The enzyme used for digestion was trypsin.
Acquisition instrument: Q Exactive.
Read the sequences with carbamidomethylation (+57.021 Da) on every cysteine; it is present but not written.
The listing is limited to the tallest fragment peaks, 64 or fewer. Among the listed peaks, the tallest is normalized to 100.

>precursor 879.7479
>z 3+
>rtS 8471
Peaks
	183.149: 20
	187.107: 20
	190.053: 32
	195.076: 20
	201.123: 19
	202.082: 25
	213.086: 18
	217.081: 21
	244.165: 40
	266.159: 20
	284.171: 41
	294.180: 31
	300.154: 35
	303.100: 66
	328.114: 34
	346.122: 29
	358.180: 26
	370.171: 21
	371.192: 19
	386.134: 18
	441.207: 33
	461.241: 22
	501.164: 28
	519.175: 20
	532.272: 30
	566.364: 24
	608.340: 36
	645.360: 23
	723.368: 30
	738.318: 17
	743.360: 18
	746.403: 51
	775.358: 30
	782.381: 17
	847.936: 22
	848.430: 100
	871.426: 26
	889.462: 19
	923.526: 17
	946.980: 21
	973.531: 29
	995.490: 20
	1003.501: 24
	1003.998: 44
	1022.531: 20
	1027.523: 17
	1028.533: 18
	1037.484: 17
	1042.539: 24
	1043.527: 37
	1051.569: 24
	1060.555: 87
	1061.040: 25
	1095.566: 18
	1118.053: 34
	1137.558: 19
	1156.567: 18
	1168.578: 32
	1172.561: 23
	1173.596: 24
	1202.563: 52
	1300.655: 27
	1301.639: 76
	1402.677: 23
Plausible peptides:
  [+42.0106]-METDLNDYTVIKEGEAEILM[+15.9949]HK | probable, 90%
Chemical formula: C113H181N27O41S2; Share of listed intensity explained: 19%; Cleavages seen: 7 of 21; Observed mass: 2636.222 Da
Annotation:
  266.16 y2-H2O
  284.17 y2
  303.10 b2
  386.13 b3-H2O
  501.16 b4-H2O
  519.18 b4
  1003.50 y17++
  1004.00 y17++ iso1
  1043.53 y9
  1172.56 y10
  1300.66 y11